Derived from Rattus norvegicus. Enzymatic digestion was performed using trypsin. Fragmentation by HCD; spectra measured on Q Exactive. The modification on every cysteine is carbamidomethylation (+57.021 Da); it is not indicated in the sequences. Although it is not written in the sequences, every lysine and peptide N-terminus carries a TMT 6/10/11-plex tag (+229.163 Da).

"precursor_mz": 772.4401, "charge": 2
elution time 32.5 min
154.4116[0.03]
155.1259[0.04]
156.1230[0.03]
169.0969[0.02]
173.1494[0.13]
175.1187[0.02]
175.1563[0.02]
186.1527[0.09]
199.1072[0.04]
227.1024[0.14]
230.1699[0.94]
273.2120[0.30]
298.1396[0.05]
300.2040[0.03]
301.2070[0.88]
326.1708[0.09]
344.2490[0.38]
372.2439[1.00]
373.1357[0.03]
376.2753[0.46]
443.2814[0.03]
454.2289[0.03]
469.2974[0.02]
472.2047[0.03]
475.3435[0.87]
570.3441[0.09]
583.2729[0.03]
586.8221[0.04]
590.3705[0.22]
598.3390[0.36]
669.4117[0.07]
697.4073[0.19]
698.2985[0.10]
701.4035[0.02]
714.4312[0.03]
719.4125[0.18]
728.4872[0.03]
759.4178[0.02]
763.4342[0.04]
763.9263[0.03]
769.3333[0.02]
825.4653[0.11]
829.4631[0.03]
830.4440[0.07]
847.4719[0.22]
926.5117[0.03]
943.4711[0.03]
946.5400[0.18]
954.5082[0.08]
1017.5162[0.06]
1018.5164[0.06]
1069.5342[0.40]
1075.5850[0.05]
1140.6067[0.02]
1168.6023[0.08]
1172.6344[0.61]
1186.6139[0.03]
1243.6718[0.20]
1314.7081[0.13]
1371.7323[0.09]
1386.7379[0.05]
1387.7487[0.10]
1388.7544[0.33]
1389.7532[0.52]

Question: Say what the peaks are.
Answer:
m/z 376.2753: y1
m/z 475.3435: y2
m/z 590.3705: y3
m/z 719.4125: y4
m/z 847.4719: y5
m/z 946.5400: y6
m/z 1075.5850: y7
m/z 1172.6344: y8
m/z 586.8221: y8++
m/z 1243.6718: y9
m/z 301.2070: b1
m/z 372.2439: b2
m/z 469.2974: b3
m/z 598.3390: b4
m/z 697.4073: b5
m/z 825.4653: b6
m/z 954.5082: b7
m/z 1069.5342: b8
m/z 1168.6023: b9
m/z 701.4035: y4-H2O
m/z 829.4631: y5-H2O
m/z 830.4440: y5-NH3
m/z 273.2120: a1
m/z 344.2490: a2
m/z 570.3441: a4
m/z 669.4117: a5
m/z 926.5117: a7
m/z 1140.6067: a9
m/z 763.4342: precursor-H2O++
m/z 763.9263: precursor-NH3++
m/z 169.0969: AP internal
m/z 199.1072: PE-CO internal
m/z 227.1024: PE internal
m/z 298.1396: APE internal
m/z 326.1708: PEV internal
m/z 373.1357: QED internal
m/z 454.2289: PEVQ internal
m/z 472.2047: VQED internal
m/z 583.2729: PEVQE internal
m/z 698.2985: PEVQED internal
m/z 230.1699: cleaved tag

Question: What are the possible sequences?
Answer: AAPEVQEDVK, 0.99

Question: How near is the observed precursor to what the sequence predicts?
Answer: Compared with the calculated m/z (772.4402), the error amounts to -0.2 ppm.